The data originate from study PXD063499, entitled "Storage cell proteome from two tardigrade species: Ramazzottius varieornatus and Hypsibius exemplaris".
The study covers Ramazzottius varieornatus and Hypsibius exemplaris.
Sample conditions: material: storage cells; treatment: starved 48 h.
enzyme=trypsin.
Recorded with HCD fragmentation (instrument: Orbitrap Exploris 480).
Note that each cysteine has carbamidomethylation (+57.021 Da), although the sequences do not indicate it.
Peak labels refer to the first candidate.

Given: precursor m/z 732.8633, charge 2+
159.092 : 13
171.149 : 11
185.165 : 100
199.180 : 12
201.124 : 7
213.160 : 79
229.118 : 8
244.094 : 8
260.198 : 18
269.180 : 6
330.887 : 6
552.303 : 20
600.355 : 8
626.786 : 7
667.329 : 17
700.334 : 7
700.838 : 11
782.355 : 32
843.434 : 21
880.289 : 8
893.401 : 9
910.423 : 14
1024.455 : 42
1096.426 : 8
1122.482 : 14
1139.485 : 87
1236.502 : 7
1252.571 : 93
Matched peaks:
- y2 +LK, 260.198
- y4 +YE, 552.303
- y5 +D, 667.329
- y6 +D, 782.355
- y7 +Q, 910.423
- y8 +N, 1024.455
- y9 +D, 1139.485
- y10 +L, 1252.571
- y10(2+), 626.786
- b2 +VL, 213.160
- a2, 185.165
- internal LD-28, 201.124
- internal LD, 229.118
- internal QD, 244.094
Rank 1: VLLDNQDDYELK
Confidence: 0.99
Mods: none; Elemental formula: C64H101N15O24; Explained intensity: 79%; From protein: Chitin-binding type-2 domain-containing protein (RvY_06734-1, A0A1D1V894); Organism: Ramazzottius varieornatus; Neutral mass: 1463.712 Da